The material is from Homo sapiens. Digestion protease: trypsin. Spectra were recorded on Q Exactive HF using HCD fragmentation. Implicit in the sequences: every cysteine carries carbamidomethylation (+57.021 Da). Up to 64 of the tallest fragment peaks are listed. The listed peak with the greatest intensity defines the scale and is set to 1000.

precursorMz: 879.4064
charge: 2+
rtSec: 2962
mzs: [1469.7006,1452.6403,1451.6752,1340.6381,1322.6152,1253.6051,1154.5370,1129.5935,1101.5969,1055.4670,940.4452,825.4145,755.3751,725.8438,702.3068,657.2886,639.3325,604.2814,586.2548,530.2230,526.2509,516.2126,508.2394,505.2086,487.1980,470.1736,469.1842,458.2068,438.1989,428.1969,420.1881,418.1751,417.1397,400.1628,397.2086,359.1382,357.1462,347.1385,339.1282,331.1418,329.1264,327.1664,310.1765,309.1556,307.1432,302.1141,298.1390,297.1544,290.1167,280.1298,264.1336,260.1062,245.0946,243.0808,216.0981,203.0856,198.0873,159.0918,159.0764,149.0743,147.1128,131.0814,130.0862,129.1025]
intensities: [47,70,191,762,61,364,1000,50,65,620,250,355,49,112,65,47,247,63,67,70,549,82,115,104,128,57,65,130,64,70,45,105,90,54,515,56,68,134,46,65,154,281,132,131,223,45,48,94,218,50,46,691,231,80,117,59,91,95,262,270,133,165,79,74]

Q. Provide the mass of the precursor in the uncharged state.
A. M = (m/z − 1.00728) × 2 = 1756.798 Da.

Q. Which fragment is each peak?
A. 129.1025 -> y1-18, 130.0862 -> y1-17, 131.0814 -> a2, 147.1128 -> y1, 159.0764 -> b2, 159.0918 -> imm(W), 198.0873 -> int QS-18, 203.0856 -> int AM, 216.0981 -> int QS, 260.1062 -> int MQ, 290.1167 -> b3, 302.1141 -> int DW, 310.1765 -> y2, 329.1264 -> int MQS-18, 331.1418 -> int AMQ, 347.1385 -> int MQS, 397.2086 -> y3, 400.1628 -> b4-18, 417.1397 -> int DDW, 418.1751 -> b4, 487.1980 -> b5-18, 505.2086 -> b5, 508.2394 -> y4-18, 516.2126 -> int VDDW, 526.2509 -> y4, 530.2230 -> int DDWI, 604.2814 -> b6, 639.3325 -> y5, 725.8438 -> y12-18^2+, 825.4145 -> y6, 940.4452 -> y7, 1055.4670 -> y8, 1154.5370 -> y9, 1253.6051 -> y10, 1322.6152 -> y11-18, 1340.6381 -> y11, 1451.6752 -> y12-17

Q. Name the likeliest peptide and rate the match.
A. SAMQSVVDDWIESYK
Posterior probability: 0.99